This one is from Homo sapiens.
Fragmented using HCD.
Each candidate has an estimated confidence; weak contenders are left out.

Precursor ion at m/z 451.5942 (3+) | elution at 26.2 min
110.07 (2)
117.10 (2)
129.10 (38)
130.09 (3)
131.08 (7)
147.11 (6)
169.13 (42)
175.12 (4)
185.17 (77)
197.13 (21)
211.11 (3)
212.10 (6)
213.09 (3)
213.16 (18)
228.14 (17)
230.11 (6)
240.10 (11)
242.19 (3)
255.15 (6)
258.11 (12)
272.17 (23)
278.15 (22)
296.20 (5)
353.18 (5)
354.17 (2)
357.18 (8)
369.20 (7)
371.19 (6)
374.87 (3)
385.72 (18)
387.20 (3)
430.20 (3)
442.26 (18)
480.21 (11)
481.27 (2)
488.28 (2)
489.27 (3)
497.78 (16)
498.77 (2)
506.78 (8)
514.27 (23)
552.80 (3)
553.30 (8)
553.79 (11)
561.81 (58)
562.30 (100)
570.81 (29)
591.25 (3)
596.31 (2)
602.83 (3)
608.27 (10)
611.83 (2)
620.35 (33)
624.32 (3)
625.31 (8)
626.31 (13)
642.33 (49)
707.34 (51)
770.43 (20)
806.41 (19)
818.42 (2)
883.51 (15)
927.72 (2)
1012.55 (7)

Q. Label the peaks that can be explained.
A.
| m/z | ion |
|---|---|
| 175.12 | y1 +R |
| 272.17 | y2 +P |
| 514.27 | y4 +QN |
| 642.33 | y5 +Q |
| 770.43 | y6 +K |
| 385.72 | y6^2 |
| 883.51 | y7 +L |
| 442.26 | y7^2 |
| 1012.55 | y8 +E |
| 506.78 | y8^2 |
| 570.81 | y9^2 +Q |
| 620.35 | y10^2 +V |
| 213.16 | b2 +IV |
| 255.15 | y2-NH3 |
| 625.31 | y5-NH3 |
| 497.78 | y8-H2O^2 |
| 561.81 | y9-H2O^2 |
| 562.30 | y9-NH3^2 |
| 611.83 | y10-NH3^2 |
| 185.17 | a2 |
| 212.10 | internal-NP |
| 228.14 | internal-VQ |
| 230.11 | internal-QE-CO |
| 240.10 | internal-QE-H2O |
| 242.19 | internal-LK |
| 258.11 | internal-QE |
| 353.18 | internal-QEL-H2O |
| 357.18 | internal-VQE |
| 371.19 | internal-QEL |

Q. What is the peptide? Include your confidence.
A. IVQELKQQNPR
Est. probability: 99%

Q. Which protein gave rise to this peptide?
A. Pyridoxal kinase (PDXK, O00764), residues 97 to 107.

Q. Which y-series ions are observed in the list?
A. y1, y2, y4, y5, y6, y7, y8, y9 and y10.

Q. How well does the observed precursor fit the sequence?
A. The error is +2.6 ppm, given a calculated m/z of 451.5930.